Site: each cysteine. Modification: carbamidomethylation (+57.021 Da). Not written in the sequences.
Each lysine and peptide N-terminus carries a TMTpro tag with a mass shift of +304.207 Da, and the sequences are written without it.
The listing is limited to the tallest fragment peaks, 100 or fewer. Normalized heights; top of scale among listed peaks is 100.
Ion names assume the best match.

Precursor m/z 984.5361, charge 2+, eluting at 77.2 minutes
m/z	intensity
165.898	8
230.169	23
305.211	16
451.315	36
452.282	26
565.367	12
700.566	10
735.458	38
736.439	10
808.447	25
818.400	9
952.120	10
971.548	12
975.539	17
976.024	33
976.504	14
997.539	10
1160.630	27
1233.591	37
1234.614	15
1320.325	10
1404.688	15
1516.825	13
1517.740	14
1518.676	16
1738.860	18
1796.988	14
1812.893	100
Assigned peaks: 305.211 [tag ion] | 451.315 [y1] | 452.282 [b1] | 565.367 [b2] | 735.458 [y4] | 808.447 [b4] | 975.539 [precursor-H2O++] | 976.024 [precursor-NH3++] | 1160.630 [y7] | 1233.591 [b7] | 1404.688 [b9] | 1516.825 [y10] | 1517.740 [b10]
Best candidate: FLQDYFDGNLK (0.99)
Mods: only the fixed ones
Elemental formula: C80[13C]14H140N16[15N]4O25
Monoisotopic mass: 1967.0650 Da
Precursor mass error: -3.7 ppm
Backbone bonds with an ion: 6 of 10
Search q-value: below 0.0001
Organism: Homo sapiens
Observed mass: 1967.058 Da
Residues whose order the peaks leave open: Q3-D4, Y5-D7, G8-N9

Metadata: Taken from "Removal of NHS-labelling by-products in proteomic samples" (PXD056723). Species in the dataset: Homo sapiens and Bos taurus. Recorded for this sample: strain: Expi293; material: cell line tryptic peptides; treatment: Tris quench. Enzyme: trypsin. Acquisition: HCD on Orbitrap Ascend.